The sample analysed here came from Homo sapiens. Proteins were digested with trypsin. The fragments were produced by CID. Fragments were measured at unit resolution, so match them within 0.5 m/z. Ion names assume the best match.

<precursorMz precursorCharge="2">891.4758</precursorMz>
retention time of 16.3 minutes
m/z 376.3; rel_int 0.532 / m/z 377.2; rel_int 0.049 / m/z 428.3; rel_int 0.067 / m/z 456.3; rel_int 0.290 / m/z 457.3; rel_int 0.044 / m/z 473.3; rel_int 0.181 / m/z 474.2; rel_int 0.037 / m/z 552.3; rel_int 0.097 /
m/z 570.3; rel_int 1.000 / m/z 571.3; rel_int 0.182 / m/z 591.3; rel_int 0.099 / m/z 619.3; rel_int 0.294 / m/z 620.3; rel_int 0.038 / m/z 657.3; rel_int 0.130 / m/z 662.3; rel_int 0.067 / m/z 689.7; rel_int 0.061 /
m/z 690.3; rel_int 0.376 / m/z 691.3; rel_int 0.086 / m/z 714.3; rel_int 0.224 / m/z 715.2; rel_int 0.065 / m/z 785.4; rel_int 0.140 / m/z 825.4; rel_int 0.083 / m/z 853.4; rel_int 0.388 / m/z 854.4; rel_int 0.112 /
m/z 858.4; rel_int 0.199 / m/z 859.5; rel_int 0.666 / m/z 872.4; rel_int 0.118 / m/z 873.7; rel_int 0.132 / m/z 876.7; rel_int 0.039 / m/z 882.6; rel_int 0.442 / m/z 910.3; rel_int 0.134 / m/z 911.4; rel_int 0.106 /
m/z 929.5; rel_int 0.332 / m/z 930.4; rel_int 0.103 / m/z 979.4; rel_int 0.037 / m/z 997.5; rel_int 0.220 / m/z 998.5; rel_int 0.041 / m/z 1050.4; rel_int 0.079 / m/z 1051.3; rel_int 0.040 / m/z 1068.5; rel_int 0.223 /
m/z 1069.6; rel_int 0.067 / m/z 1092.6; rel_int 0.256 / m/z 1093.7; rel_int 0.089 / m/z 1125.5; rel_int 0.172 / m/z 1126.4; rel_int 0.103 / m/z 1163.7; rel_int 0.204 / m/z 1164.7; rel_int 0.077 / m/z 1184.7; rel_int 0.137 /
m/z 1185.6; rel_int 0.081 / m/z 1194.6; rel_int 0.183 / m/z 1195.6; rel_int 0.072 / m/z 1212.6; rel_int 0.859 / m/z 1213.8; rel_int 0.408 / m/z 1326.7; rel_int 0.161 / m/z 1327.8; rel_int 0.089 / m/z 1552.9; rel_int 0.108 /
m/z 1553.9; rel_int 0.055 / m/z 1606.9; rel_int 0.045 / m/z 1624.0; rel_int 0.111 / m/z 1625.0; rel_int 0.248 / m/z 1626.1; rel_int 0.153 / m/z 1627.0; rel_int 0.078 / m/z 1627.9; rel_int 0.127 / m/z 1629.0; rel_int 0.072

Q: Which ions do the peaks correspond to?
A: {"376.3": "y(1) +K[TMT6plex]", "473.3": "y(2) +P", "570.3": "y(3) +P", "657.3": "y(4) +S", "714.3": "y(5) +G", "785.4": "y(6) +A", "872.4": "y(7) +S", "929.5": "y(8) +G", "1092.6": "y(9) +Y", "1163.7": "y(10) +A", "1326.7": "y(11) +Y", "456.3": "b(2) +[TMT6plex]-PE", "619.3": "b(3) +Y", "690.3": "b(4) +A", "853.4": "b(5) +Y", "910.3": "b(6) +G", "997.5": "b(7) +S", "1068.5": "b(8) +A", "1125.5": "b(9) +G", "1212.6": "b(10) +S", "979.4": "b(7)-H2O", "1050.4": "b(8)-H2O", "1194.6": "b(10)-H2O", "428.3": "a(2)", "591.3": "a(3)", "662.3": "a(4)", "825.4": "a(5)", "882.6": "parent-H2O^2+", "377.2": "y(1) iso1", "457.3": "b(2) iso1", "474.2": "y(2) iso1", "571.3": "y(3) iso1", "620.3": "b(3) iso1", "691.3": "b(4) iso1", "715.2": "y(5) iso1", "930.4": "y(8) iso1", "998.5": "b(7) iso1", "1051.3": "b(8)-H2O iso1", "1069.6": "b(8) iso1", "1093.7": "y(9) iso1", "1126.4": "b(9) iso1", "1164.7": "y(10) iso1", "1195.6": "b(10)-H2O iso1", "1213.8": "b(10) iso1", "1327.8": "y(11) iso1"}

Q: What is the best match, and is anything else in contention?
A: [TMT6plex]-PEYAYGSAGSPPK[TMT6plex]
Reliability: firm
Competing matches: -

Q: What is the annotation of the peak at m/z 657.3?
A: That's y(4) at m/z 657.3, in other words the last 4 residues (SPPK), charge 1+.

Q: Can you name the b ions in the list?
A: b2, b3, b4, b5, b6, b7, b8, b9 and b10.